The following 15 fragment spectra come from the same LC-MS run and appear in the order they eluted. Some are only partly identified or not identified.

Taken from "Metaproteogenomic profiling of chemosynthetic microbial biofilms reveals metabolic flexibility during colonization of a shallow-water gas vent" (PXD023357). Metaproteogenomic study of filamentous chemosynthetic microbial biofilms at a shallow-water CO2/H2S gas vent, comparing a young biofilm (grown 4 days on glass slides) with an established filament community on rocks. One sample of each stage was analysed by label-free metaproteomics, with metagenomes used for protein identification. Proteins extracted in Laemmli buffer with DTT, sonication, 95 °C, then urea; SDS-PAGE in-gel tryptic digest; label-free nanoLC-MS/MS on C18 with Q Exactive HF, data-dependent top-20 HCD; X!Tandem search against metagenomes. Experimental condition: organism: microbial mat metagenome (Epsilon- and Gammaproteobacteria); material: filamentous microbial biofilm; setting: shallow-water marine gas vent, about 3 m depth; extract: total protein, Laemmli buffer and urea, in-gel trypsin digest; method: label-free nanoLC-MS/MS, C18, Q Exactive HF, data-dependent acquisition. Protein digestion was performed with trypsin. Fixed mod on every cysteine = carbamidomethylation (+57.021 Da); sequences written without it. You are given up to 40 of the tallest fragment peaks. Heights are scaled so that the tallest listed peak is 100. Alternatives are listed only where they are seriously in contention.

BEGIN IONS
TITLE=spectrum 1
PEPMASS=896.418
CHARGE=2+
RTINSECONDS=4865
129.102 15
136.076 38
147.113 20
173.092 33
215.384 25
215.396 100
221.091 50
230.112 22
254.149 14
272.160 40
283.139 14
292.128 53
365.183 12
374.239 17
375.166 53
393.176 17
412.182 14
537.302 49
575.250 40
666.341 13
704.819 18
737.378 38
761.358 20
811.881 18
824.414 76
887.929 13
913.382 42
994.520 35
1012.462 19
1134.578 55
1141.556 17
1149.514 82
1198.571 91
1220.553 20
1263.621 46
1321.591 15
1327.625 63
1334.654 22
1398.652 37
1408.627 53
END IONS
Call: YGATAEGM[Oxidation]VASAEYNIK isolated at M+1 (confident, 99%)
Matched intensity: 64% | Bond coverage: 13 of 16 | Neutral mass: 1790.821 Da (M+1 peak) | Residues the ladder does not order: Y1-G2, V9-A10, N15-I16
Marked peaks:
1198.571 y(11)
824.414 y(7)
1327.625 y(12)
1134.578 y(11)-CH4SO
292.128 b(3)
375.166 b(4)-H2O
221.091 b(2)
537.302 y(4)
1263.621 y(12)-CH4SO
575.250 b(6)-H2O
136.076 immonium Y
737.378 y(6)
1398.652 y(13)
994.520 y(9)
173.092 internal AT
1334.654 y(13)-CH4SO
230.112 internal GAT
147.113 y(1)
374.239 y(3)
393.176 b(4)
1141.556 y(10)
129.102 y(1)-H2O
666.341 y(5)
365.183 a(4)

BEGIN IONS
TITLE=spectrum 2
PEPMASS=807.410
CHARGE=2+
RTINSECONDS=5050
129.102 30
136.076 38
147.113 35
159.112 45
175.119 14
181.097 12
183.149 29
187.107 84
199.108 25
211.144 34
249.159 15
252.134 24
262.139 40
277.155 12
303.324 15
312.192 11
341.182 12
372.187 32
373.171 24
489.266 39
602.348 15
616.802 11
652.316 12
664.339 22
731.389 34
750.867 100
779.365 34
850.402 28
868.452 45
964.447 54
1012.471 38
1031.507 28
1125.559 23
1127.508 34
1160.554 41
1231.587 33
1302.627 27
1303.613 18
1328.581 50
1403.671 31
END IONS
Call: unassigned
Neutral mass: 1612.805 Da

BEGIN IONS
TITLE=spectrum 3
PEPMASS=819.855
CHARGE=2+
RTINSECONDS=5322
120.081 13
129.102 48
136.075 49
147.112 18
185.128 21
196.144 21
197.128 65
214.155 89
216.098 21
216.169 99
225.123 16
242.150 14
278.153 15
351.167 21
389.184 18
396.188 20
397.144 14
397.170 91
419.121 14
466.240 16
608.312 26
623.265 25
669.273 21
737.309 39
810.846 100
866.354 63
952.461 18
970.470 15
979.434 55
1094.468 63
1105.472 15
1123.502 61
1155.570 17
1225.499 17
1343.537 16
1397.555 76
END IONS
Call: none found
Neutral mass: 1637.695 Da

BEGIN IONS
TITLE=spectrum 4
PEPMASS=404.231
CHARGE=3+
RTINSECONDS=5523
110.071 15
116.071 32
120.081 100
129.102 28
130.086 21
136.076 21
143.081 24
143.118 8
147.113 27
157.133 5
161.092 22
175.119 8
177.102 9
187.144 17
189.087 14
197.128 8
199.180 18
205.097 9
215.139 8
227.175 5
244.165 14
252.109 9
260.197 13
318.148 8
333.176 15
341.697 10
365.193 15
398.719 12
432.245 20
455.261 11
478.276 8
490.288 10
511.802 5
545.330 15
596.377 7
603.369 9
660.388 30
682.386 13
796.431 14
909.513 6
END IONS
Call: unassigned
Neutral mass: 1209.671 Da

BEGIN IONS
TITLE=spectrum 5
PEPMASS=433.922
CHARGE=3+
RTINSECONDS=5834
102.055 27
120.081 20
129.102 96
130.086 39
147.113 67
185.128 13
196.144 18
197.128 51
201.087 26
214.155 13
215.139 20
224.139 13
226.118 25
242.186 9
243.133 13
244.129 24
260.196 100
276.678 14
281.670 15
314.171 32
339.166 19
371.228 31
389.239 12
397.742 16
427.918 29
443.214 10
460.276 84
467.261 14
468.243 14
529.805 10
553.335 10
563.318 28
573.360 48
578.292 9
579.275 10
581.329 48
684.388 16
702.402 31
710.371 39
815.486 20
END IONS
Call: unknown
Neutral mass: 1298.744 Da

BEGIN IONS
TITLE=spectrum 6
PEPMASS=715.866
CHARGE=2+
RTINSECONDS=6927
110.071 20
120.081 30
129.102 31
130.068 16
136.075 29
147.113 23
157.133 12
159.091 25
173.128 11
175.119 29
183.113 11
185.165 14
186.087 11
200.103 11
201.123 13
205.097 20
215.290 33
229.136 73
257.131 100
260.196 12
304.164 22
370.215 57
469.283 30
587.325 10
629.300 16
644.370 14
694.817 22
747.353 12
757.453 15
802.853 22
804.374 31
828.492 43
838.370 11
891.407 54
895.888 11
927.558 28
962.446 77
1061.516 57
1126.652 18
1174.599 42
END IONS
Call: [Delta:H(2)C(2)]-VMIVASGCAAAQAR (tentative, 40%) or [Delta:H(2)C(2)]-VMLVASGCAAAQAR (tentative, 40%)
Leucine and isoleucine cannot be told apart here.
Neutral mass: 1429.717 Da
Marked peaks (top candidate):
257.131 b(2)
962.446 y(10)
229.136 a(2)
1061.516 y(11)
370.215 b(3)
891.407 y(9)
1174.599 y(12)
804.374 y(8)
469.283 b(4)
175.119 y(1)
747.353 y(7)
200.103 internal AQ
587.325 y(6)

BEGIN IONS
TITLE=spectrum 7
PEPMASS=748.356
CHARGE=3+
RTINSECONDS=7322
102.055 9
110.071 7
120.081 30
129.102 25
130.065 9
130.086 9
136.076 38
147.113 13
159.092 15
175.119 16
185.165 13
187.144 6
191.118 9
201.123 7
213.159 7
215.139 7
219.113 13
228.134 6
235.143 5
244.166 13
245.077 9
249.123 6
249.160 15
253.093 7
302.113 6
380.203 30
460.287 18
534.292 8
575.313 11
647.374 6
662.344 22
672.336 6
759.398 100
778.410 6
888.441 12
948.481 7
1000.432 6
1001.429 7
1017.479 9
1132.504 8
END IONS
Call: unknown
Neutral mass: 2242.046 Da

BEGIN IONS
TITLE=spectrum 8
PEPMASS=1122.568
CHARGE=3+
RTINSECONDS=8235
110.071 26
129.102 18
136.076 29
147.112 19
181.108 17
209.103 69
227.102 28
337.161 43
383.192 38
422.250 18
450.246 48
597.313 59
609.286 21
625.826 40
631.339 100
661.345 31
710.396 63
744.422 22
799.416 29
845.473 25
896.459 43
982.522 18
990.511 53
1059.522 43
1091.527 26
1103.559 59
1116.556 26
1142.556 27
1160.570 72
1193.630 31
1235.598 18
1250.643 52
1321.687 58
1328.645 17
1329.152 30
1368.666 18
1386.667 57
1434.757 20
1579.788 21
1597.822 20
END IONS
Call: unassigned
Neutral mass: 3364.682 Da

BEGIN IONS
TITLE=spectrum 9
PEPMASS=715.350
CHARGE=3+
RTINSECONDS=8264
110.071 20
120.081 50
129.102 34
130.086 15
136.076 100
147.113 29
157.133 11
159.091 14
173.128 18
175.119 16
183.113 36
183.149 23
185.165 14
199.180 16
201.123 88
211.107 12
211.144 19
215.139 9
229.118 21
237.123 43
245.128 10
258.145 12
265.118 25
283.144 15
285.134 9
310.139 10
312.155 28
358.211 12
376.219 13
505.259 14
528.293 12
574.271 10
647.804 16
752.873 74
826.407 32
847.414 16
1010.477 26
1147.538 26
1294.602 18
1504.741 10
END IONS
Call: TYDMKPEMSAKEVGMAVQK isolated at M+1 (tentative, 60%)
Neutral mass: 2143.028 Da (M+1 peak)
Marked peaks:
136.076 immonium Y
752.873 y(14)++
237.123 a(2)
129.102 y(1)-H2O
147.113 y(1)
265.118 b(2)
130.086 y(1)-NH3
258.145 y(2)-NH3
1504.741 y(14)

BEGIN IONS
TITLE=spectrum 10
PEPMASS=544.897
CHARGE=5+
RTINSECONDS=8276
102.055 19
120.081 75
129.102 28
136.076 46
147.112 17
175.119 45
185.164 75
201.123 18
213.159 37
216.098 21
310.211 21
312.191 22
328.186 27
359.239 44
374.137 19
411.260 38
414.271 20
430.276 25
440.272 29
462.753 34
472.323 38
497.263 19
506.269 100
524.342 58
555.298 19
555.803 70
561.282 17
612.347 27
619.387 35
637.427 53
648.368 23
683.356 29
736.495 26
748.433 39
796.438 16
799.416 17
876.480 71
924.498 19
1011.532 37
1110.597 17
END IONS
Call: TPLVILVN[Deamidated]GGSASASEIVSGALQDHKR (fairly confident, 90%)
Matched intensity: 63% | Bond coverage: 15 of 26 | Neutral mass: 2719.449 Da | Residues the ladder does not order: T1-L3, N8-A12, S13-E16, G20-A21, H25-K26
Marked peaks:
506.269 y(9)++
185.164 internal LV-CO
555.803 y(10)++
524.342 b(5)
637.427 b(6)
175.119 y(1)
411.260 b(4)
1011.532 y(9)
213.159 internal LV
462.753 y(8)++
683.356 y(5)
440.272 y(3)
328.186 internal LVN[Deamidated]
612.347 y(11)++
736.495 b(7)
312.191 b(3)
216.098 internal GSA
310.211 internal PLV
497.263 y(9)-H2O++
102.055 immonium E
555.298 y(4)
924.498 y(8)
799.416 y(15)++
1110.597 y(10)
796.438 y(6)

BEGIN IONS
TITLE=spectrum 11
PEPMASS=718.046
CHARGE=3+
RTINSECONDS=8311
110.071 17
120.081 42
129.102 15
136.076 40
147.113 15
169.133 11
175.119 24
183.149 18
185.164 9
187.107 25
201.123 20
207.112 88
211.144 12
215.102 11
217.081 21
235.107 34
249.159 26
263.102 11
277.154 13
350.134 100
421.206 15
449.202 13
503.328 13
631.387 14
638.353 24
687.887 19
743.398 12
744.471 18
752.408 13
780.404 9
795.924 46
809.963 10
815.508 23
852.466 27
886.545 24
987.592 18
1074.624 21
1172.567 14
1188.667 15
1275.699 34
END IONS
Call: SFDVLSEVSNSTAALQSVK[Methyl]R (fairly confident, 85%)
Matched intensity: 78% | Bond coverage: 16 of 19 | Neutral mass: 2151.116 Da | Residues the ladder does not order: S1-F2, S17-K19
Marked peaks:
350.134 b(3)
207.112 a(2)
795.924 y(15)++
120.081 immonium F
235.107 b(2)
1275.699 y(12)
852.466 y(16)++
187.107 internal VS
886.545 y(8)
175.119 y(1)
638.353 y(12)++
815.508 y(7)
1074.624 y(10)
217.081 internal SE
201.123 internal LS
687.887 y(13)++
987.592 y(9)
744.471 y(6)
421.206 a(4)
1188.667 y(11)
631.387 y(5)
752.408 y(14)++
449.202 b(4)
503.328 y(4)
743.398 y(14)-H2O++
215.102 internal DV
263.102 internal FD

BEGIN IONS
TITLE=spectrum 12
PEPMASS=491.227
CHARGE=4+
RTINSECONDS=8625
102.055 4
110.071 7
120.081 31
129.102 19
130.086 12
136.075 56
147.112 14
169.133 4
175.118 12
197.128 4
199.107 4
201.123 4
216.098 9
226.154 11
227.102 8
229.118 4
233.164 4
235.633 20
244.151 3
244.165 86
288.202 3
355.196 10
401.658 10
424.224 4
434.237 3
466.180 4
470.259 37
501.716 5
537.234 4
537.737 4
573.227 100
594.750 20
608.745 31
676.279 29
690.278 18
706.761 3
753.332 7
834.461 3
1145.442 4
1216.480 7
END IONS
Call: IYQLMDEVDAYIPEPK, carrying a calcium ion in place of two protons (+37.947 Da) at an undetermined site (tentative, 40%)
Neutral mass: 1960.879 Da
Marked peaks:
244.165 y(2)
136.075 immonium Y
470.259 y(4)
235.633 y(4)++
129.102 y(1)-H2O
147.112 y(1)
130.086 y(1)-NH3
226.154 y(2)-H2O
355.196 y(3)-H2O
1216.480 b(10)
102.055 immonium E
1145.442 b(9)

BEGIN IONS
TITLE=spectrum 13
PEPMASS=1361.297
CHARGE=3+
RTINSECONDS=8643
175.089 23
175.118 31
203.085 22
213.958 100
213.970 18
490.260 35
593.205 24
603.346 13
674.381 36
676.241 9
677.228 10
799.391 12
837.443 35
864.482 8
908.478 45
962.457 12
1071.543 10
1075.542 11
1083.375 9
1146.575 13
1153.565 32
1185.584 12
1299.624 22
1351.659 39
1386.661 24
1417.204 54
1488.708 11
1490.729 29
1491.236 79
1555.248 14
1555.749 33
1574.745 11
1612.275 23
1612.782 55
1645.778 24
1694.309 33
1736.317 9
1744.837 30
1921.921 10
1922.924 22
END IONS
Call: MAENM[Oxidation]TYNEFLPTTDRLDYIASTSNNYAYALSVER isolated at M+2 (leaning, 75%) or MAENM[Oxidation]TYN[Deamidated]EFLPTTDRLDYIASTSNNYAYALSVER isolated at M+1 (doubtful, 20%)
Deamidation and a 13C precursor both add about 1 Da.
Neutral mass: 4080.869 Da (M+2 peak)
Marked peaks (top candidate):
1491.236 y(26)++ M+1
1612.782 y(28)++ M+1
1417.204 y(25)++
908.478 y(8)
1351.659 y(24)-H2O++
674.381 y(6)
837.443 y(7)
490.260 y(4)
1555.749 y(27)++ M+1
1153.565 y(20)++
175.118 y(1)
1490.729 y(26)++
1386.661 y(12)
1645.778 y(15)
593.205 b(5)
1612.275 y(28)++
175.089 a(2)
1299.624 y(11)
1922.924 y(17) M+1
203.085 b(2)
1555.248 y(27)++
603.346 y(5)
1185.584 y(10)
1574.745 y(14)
1921.921 y(17)
1071.543 y(9)
677.228 b(6)-NH3
1083.375 b(9)-NH3
676.241 b(6)-H2O

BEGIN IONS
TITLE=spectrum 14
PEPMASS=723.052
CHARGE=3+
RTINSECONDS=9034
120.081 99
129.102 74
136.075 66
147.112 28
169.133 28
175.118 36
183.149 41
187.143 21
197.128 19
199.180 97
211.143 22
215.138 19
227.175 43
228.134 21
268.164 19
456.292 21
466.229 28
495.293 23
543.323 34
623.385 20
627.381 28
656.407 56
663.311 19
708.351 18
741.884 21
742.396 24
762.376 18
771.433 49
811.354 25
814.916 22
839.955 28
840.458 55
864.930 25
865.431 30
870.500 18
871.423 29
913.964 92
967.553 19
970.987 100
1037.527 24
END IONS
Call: LINPTFITDYPVDISPLAR, carrying a sodium ion in place of a proton (+21.982 Da) at an undetermined site (fairly confident, 90%)
Neutral mass: 2166.134 Da
Marked peaks:
970.987 y(17)++
120.081 immonium F
199.180 a(2)
913.964 y(16)++
136.075 immonium Y
656.407 y(6)
771.433 y(7)
227.175 b(2)
183.149 internal PL-CO
175.118 y(1)
543.323 y(5)
169.133 internal PV-CO
1037.527 b(9)
814.916 y(14)++
211.143 internal PL
456.292 y(4)
228.134 internal IN
187.143 internal IT-CO
197.128 internal PV
215.138 internal IT
967.553 y(9)
870.500 y(8)

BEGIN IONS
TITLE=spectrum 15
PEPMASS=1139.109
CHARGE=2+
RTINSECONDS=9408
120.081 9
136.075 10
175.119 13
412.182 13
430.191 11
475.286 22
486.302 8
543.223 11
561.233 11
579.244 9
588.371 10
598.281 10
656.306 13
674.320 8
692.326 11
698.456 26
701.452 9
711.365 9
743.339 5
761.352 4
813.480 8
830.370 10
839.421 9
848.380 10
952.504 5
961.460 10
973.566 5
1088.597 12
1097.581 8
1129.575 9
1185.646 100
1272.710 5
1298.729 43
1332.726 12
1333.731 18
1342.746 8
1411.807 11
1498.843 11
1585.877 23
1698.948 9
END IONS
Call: STTSAMLSSIIPN[Deamidated]SNALIGAISK (fairly confident, 95%)
Matched intensity: 62% | Bond coverage: 11 of 22 | Neutral mass: 2276.203 Da | Residues the ladder does not order: S1-M6, S14-A16, G19-K23
Marked peaks:
1185.646 y(12)
1298.729 y(13)
1585.877 y(16)
475.286 y(5)
1088.597 y(11)
430.191 b(5)-H2O
1498.843 y(15)
692.326 b(7)
1411.807 y(14)
561.233 b(6)-H2O
588.371 y(6)
961.460 b(10)-H2O
598.281 internal PN[Deamidated]SNAL
848.380 b(9)-H2O
701.452 y(7)
1698.948 y(17)
579.244 b(6)
674.320 b(7)-H2O
973.566 y(10)
761.352 b(8)-H2O